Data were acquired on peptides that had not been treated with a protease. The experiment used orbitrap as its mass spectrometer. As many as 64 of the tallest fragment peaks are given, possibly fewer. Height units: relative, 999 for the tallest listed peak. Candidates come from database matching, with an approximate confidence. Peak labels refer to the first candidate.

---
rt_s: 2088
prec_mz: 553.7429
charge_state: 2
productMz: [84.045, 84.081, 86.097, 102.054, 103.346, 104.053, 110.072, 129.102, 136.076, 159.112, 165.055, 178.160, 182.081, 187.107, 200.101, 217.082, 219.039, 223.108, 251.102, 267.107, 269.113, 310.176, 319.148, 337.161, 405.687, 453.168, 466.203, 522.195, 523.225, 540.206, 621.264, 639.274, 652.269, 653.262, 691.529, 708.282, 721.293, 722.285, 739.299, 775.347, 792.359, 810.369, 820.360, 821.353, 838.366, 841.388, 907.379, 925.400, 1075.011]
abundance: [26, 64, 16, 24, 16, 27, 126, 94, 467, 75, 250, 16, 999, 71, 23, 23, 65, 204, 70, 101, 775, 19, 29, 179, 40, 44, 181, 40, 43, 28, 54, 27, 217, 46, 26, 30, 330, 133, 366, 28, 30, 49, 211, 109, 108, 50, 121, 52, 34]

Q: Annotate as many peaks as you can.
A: y1 182.081, y2 269.113, Imm-Y 136.076, b7 739.299, b7-H2O 721.293, b6 652.269, b8-H2O 820.360, b4 466.203, b3 337.161, Imm-H 110.072, y8 907.379, b8 838.366, internal HE 267.107, internal SV-CO 159.112, internal SV 187.107, y2-H2O 251.102, b9 925.400, a8 810.369, internal HEGE 453.168, b5 523.225, b3-H2O 319.148, Imm-E-H2O 84.045, Imm-E 102.054, b2 200.101, internal ES 217.082

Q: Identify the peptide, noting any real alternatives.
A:
1. AQHEGESVSY (firm)